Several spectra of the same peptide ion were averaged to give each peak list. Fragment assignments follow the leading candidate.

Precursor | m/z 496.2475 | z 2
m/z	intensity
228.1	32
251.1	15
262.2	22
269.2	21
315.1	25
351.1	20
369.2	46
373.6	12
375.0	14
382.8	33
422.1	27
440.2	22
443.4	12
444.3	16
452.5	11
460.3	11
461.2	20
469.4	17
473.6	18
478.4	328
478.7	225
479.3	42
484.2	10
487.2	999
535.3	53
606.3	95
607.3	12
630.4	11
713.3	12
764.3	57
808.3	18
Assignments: y2 at 262.2; y4 at 535.3; y5 at 606.3; y7 at 764.3; y7(2+) at 382.8; b2 at 228.1; b4-NH3 at 369.2; b5-NH3 at 440.2; prec-H2O(2+) at 487.2; y5 13C at 607.3
Putative IDs: {"QVGTAC(cam)IDK": 0.99}
Modified residues: carbamidomethylation on C6
Elemental formula: C40H70N12O15S
Monoisotopic mass: 990.4804 Da
Share of listed intensity explained: 61%
Organism: Schizosaccharomyces pombe

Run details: Sample species: Schizosaccharomyces pombe. The fragmentation method was CID. Fragment m/z values are accurate only to about 0.5.